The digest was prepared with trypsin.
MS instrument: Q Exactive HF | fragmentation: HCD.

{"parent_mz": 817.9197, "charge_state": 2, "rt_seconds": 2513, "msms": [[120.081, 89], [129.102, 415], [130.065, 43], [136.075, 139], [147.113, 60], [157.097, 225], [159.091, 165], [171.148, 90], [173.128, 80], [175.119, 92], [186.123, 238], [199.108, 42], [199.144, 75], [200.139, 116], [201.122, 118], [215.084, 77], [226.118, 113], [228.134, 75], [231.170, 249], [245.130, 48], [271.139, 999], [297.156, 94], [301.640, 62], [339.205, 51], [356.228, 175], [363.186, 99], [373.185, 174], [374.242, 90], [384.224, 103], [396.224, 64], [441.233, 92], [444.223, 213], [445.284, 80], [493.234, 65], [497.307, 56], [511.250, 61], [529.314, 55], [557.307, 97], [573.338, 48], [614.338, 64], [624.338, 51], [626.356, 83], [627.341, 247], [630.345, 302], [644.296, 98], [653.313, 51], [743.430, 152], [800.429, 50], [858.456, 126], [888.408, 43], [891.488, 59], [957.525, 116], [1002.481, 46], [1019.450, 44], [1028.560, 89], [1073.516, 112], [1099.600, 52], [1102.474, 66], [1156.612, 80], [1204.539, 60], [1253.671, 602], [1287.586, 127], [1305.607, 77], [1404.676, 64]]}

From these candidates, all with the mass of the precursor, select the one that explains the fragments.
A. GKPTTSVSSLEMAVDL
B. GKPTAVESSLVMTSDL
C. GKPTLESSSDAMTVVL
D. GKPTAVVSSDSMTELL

Select C (GKPTLESSSDAMTVVL).

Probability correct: 0.99
What each peak is: 231.170 y(2), 186.123 b(2), 384.224 b(4), 497.307 b(5), 626.356 b(6), 800.429 b(8), 444.223 b(9)²⁺, 1002.481 b(10), 1073.516 b(11), 1204.539 b(12), 1305.607 b(13), 653.313 b(13)²⁺, 1404.676 b(14), 493.234 b(10)-NH3²⁺, 1287.586 b(13)-H2O, 644.296 b(13)-H2O²⁺, 356.228 a(4)